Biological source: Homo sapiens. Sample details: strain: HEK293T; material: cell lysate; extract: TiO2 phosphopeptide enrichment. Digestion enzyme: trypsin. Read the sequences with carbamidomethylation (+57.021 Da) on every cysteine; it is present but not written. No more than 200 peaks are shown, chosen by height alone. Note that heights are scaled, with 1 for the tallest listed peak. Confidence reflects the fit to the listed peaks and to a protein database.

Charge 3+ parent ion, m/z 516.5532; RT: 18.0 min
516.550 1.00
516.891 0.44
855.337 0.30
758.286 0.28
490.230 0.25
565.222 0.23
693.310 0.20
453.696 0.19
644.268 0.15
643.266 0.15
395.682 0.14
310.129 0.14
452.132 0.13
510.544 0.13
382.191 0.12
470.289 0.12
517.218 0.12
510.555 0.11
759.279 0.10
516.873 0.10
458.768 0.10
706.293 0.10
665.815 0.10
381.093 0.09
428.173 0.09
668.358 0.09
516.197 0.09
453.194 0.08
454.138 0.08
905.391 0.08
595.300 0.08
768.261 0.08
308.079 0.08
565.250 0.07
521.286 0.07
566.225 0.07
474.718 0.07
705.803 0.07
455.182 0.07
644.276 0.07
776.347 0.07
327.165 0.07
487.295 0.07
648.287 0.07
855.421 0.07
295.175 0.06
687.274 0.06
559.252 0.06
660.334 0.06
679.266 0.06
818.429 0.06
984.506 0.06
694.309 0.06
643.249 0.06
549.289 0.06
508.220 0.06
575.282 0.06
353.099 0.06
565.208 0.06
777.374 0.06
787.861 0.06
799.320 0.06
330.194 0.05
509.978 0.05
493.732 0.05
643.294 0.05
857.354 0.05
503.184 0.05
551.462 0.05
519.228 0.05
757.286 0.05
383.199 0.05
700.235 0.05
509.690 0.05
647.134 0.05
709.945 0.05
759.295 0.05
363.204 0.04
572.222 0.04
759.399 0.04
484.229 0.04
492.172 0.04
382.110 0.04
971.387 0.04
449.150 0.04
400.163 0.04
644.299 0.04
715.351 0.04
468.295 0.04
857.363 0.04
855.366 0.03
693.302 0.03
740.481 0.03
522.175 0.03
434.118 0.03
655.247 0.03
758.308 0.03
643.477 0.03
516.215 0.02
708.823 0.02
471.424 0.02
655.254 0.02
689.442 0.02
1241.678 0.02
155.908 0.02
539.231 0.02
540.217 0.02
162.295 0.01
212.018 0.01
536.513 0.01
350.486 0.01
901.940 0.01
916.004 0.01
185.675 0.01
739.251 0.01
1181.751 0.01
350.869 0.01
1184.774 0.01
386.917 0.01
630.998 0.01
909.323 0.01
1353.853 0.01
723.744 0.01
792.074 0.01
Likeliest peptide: HY(+79.97)ALKPDAY(+79.97)PGR
Certainty: 99%
PTMs: phosphorylation on Y2 and phosphorylation on Y9
Elemental formula: C64H96N18O23P2
Cleavages seen: 9 of 11
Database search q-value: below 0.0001
Observed mass: 1546.638 Da
Stretches of unproven order: Y9-G11
Peak assignments: 572.22 is y4+ | 643.27 is y5+ | 758.29 is y6+ | 855.34 is y7+ | 428.17 is y7++ | 705.80 is y11++ | 381.09 is b2+ | 452.13 is b3+ | 565.22 is b4+ | 693.31 is b5+ | 395.68 is b6++ | 905.39 is b7+ | 453.19 is b7++ | 687.27 is b11++ | 575.28 is y10-H2O++ | 434.12 is b3-H2O+ | 353.10 is a2+ | 510.54 is precursor-H2O+++ | 516.55 is precursor+++ | 566.23 is b4+ iso1 | 694.31 is b5+ iso1 | 759.30 is y6+ iso1